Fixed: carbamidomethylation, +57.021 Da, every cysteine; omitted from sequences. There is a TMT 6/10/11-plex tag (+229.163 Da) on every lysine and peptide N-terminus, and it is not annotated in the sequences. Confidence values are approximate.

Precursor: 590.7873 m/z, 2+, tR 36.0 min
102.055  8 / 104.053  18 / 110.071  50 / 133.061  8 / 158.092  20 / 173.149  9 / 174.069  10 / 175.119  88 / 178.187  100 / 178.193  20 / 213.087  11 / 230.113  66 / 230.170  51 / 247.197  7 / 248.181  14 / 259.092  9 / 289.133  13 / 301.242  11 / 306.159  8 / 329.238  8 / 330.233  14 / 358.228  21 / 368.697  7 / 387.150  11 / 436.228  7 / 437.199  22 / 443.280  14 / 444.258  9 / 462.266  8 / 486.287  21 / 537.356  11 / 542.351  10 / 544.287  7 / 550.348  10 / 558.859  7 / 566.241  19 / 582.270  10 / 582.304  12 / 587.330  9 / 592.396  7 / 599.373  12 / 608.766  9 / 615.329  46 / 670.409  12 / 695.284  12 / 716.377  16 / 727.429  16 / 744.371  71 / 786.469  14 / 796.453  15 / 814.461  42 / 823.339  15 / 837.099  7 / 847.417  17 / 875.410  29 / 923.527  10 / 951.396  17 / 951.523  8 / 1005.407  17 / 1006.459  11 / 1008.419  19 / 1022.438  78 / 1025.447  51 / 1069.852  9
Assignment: QQEEMMR
Probability correct: 0.99
Modified residues: only the fixed ones
Chemical formula: C44[13C]4H82N13[15N]O16S2
Theoretical neutral mass: 1179.5579 Da
Precursor mass error: +1.8 ppm
Bond coverage: 6 of 6
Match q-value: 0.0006
Protein: Non-POU domain-containing octamer-binding protein (NONO, Q15233)
Residues whose order the peaks leave open: none
Assigned peaks: 102.06: imm(E) | 104.05: imm(M) | 158.09: y1-NH3 | 175.12: y1 | 230.17: whole tag | 289.13: y2-NH3 | 306.16: y2 | 330.23: a1 | 358.23: b1 | 387.15: QEE internal | 437.20: y3 | 486.29: b2 | 566.24: y4 | 582.27: precursor-NH3^2+ | 587.33: a3 | 615.33: b3 | 695.28: y5 | 716.38: a4 | 744.37: b4 | 823.34: y6 | 847.42: a5 | 875.41: b5 | 1006.46: b6

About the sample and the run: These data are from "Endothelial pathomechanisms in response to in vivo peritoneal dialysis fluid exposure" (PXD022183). Sample organism: Homo sapiens. Cleavage enzyme: trypsin. Measured on Q Exactive (HCD).